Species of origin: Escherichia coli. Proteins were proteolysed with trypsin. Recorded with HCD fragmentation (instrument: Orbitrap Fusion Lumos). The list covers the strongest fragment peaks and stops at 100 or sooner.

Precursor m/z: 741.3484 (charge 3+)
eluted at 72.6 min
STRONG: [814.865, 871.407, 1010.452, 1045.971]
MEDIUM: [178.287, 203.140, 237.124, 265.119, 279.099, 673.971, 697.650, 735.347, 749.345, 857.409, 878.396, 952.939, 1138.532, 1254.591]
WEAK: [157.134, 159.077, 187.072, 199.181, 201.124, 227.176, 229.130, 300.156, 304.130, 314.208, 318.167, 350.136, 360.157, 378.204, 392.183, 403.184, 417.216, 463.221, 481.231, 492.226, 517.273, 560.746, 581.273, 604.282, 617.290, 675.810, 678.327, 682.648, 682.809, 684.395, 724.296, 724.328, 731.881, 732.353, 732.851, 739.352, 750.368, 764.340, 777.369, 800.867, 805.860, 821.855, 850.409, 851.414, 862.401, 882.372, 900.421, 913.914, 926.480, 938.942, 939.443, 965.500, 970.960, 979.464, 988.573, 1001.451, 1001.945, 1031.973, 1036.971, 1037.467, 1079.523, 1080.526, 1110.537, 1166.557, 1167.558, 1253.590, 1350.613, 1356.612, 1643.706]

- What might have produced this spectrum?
  TYLNGDHVTHPDFMLYDAL (near certain, 99%)

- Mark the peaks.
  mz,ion
159.077,internal DA-CO
187.072,internal DA
201.124,internal VT
203.140,y2
237.124,a2
265.119,b2
279.099,internal YD
300.156,y3-H2O
318.167,y3
350.136,internal YDA
360.157,internal PDF
378.204,b3
392.183,internal LYD
463.221,y4-H2O
481.231,y4
604.282,internal PDFML
675.810,b12^2
735.347,precursor-H2O^3
749.345,b13^2
805.860,b14-H2O^2
814.865,b14^2
862.401,b15-H2O^2
871.407,b15^2
900.421,b8
913.914,y16-H2O^2
952.939,b16^2
979.464,y17^2
1001.945,b17-NH3^2
1010.452,b17^2
1036.971,b18-H2O^2
1037.467,b18-NH3^2
1045.971,b18^2
1110.537,a10
1138.532,b10
1350.613,b12

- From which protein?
  Glutathione S-transferase class-mu 26 kDa isozyme (P08515, Schistosoma japonicum), residues 141 to 159.

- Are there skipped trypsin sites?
  Zero.